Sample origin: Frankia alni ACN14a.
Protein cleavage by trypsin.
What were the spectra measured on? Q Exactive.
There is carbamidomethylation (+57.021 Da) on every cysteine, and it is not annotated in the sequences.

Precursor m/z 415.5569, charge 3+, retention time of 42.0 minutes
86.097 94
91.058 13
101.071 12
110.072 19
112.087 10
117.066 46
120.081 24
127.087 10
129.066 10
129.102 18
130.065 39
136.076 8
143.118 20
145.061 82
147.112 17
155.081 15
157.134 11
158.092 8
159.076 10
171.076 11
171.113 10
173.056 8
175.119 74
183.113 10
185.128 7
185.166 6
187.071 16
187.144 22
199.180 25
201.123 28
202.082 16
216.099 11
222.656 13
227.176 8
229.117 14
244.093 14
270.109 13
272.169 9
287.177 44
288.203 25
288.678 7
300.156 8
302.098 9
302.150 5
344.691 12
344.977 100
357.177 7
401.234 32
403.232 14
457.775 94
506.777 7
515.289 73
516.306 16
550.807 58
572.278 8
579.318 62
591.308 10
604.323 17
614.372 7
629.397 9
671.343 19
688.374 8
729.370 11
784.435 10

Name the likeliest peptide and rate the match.
SGADLIDELRR, probability 0.99

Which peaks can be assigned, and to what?
86.097	immonium L/I
101.071	int. GA-CO
112.087	immonium R-NH3
117.066	a2
129.066	int. GA
145.061	b2
158.092	y1-NH3
159.076	int. AD-CO
175.119	y1
187.071	int. AD
199.180	int. LI-CO
201.123	int. DL-CO
216.099	b3
222.656	y3^2
227.176	int. LI
229.117	int. DL
244.093	int. GAD
287.177	y4^2
300.156	int. ADL
344.691	y5^2
357.177	int. GADL
401.234	y6^2
457.775	y7^2
506.777	y8-NH3^2
515.289	y8^2
550.807	y9^2
579.318	y10^2
671.343	y5-NH3
688.374	y5
784.435	y6-NH3